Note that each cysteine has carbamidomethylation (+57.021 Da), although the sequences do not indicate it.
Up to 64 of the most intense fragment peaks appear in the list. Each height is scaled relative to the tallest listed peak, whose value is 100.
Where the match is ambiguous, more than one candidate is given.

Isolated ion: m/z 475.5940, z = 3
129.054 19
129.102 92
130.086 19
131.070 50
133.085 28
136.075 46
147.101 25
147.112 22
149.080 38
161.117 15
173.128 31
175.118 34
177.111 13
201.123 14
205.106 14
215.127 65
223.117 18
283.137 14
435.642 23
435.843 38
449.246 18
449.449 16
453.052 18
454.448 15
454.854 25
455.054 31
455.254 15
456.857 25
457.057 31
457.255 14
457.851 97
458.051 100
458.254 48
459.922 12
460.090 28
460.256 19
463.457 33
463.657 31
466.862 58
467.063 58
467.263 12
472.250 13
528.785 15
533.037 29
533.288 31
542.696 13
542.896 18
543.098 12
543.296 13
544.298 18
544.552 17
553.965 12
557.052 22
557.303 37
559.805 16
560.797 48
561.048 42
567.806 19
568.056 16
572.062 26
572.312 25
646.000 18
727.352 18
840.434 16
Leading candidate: RK[Biotin]ESLLHTSK
Confidence: 35%
Observed mass: 1423.760 Da
Peak labels:
y1	147.112
y4	472.250
b4	727.352
b5	840.434
y1-H2O	129.102
y1-NH3	130.086
y8-NH3²⁺	449.246

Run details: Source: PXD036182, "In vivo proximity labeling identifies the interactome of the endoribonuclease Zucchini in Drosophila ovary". Material from Drosophila melanogaster was analysed. Sample details: material: ovary; genotype: transgenic Zucchini-TurboID; treatment: bait: Zucchini-TurboID; extract: streptavidin-enriched biotinylated peptides. Proteins were subjected to digestion with trypsin. Fragmentation by HCD; spectra measured on Orbitrap Eclipse.